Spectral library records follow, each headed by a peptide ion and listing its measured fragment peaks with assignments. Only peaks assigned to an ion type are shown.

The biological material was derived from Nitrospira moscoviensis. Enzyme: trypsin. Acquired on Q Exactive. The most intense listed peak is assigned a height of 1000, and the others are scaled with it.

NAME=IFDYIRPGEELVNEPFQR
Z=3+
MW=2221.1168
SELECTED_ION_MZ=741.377
      peak       mass norm. int. Annotation
         1    981.986       1000 y16²⁺ isotope
         2    547.297        757         y4
         3    981.489        727      y16²⁺
         4    233.163        650         a2
         5    924.466        536 y15²⁺ isotope
         6    790.381        504         y6
         7   1055.025        463      y17²⁺
         8    923.970        430      y15²⁺
         9    175.118        295         y1
        10   1221.587        240 b10 isotope
        11    842.437        223      y14²⁺
        12   1414.678        222        y12
        13   1220.586        212        b10
        14    261.159        183         b2
        15    376.185        162         b3
        16    187.071        130 internal GE
END
How sure: high

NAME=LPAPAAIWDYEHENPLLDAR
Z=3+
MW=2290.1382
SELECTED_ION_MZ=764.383
      peak       mass norm. int. Annotation
         1    246.155       1000         y2
         2    240.133        612 internal APA
         3    169.096        510 internal PA
         4    211.143        462         b2
         5    183.148        382         a2
         6    684.401        292         y6
         7    798.441        278         y7
         8   1005.483        215      y17²⁺
         9   1064.546        213         y9
        10    927.482        205         y8
        11    829.881        196 y13²⁺ isotope
        12    353.216        193 internal PAAI
        13    829.383        165      y13²⁺
        14    282.180        139         b3
        15   1471.677        138        y12
        16   1657.752        136        y13
        17    921.439        133      y15²⁺
        18    175.118        126         y1
        19   1356.651        112        y11
        20    311.170        108 internal APAA
        21    159.091        101      Imm-W
        22   1193.584        100        y10
        23    361.179         99         y3
        24    885.923         91      y14²⁺
        25    532.776         91       y9²⁺
        26    956.960         87      y16²⁺
        27    670.995         86 y17³⁺ isotope
        28    678.821         78      y11²⁺
        29    654.322         70 internal PAAIWD
        30    736.341         67      y12²⁺
        31    539.296         65 internal PAAIW
        32    337.186         63 internal PAPA
        33    408.224         61 internal PAPAA
        34    474.265         59         y4
        35   1041.000         50      y18²⁺
        36    521.306         49         b6
        37    670.661         46      y17³⁺
        38    302.113         45 internal WD
        39    381.150         38 internal HEN
        40    267.107         36 internal EH
        41    185.128         35 internal AI
        42    996.979         35  y17-NH3²⁺
        43    323.134         35 internal ENP-H2O
        44    158.091         33     y1-NH3
        45    486.235         32 internal AIWD
        46    229.129         31     y2-NH3
        47    820.875         29  y13-NH3²⁺
        48    341.145         28 internal ENP
        49    948.435         27  y16-NH3²⁺
        50    266.149         27 internal PAP
        51    415.197         25 internal IWD
        52    587.346         24         y5
        53    212.102         24 internal NP
END
How sure: high